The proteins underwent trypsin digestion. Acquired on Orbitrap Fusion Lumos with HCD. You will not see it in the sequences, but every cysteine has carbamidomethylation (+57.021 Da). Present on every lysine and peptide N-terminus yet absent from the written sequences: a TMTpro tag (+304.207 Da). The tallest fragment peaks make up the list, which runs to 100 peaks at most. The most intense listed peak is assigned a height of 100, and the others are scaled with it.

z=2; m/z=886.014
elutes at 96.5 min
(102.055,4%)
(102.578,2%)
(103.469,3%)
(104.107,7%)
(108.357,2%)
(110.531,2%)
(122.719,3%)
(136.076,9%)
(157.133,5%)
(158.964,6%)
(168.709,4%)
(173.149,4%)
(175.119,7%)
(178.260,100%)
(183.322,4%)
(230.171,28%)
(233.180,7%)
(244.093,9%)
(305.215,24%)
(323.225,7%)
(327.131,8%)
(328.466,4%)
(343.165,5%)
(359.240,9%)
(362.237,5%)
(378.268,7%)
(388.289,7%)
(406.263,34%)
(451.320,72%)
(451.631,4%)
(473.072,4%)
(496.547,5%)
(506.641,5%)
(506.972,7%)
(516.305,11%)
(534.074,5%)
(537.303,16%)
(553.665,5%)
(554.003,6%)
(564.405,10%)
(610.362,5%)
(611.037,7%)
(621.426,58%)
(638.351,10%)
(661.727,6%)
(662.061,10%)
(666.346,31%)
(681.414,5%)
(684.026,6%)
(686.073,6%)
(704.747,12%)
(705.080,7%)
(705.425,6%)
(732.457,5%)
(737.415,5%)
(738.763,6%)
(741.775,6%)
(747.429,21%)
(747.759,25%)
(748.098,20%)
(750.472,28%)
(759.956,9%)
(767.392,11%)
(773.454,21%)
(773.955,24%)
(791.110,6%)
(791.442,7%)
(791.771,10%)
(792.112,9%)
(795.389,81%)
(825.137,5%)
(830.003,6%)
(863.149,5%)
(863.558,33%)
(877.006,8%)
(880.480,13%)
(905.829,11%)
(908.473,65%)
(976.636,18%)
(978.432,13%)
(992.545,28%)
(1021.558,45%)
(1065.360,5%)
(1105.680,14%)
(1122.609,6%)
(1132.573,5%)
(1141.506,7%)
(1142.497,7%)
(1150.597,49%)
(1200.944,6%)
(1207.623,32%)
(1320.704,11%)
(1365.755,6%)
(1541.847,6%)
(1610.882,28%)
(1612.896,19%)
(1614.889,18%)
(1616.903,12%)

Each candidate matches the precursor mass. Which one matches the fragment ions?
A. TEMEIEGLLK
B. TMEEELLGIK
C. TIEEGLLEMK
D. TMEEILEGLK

D; TMEEILEGLK. Ion types: b and y; matched: 12 for A, 13 for B, 4 for C and 17 for D.

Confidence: 99%
Peak assignments: [(102.06, "immonium E"), (305.22, "intact tag"), (378.27, "a1"), (406.26, "b1"), (451.32, "y1"), (537.30, "b2"), (564.41, "y2"), (621.43, "y3"), (638.35, "a3"), (666.35, "b3"), (732.46, "y4-H2O"), (750.47, "y4"), (767.39, "a4"), (795.39, "b4"), (863.56, "y5"), (877.01, "prec-H2O(2+)"), (880.48, "a5"), (908.47, "b5"), (976.64, "y6"), (1021.56, "b6"), (1105.68, "y7"), (1122.61, "a7"), (1150.60, "b7"), (1207.62, "b8"), (1320.70, "b9"), (1365.76, "y9")]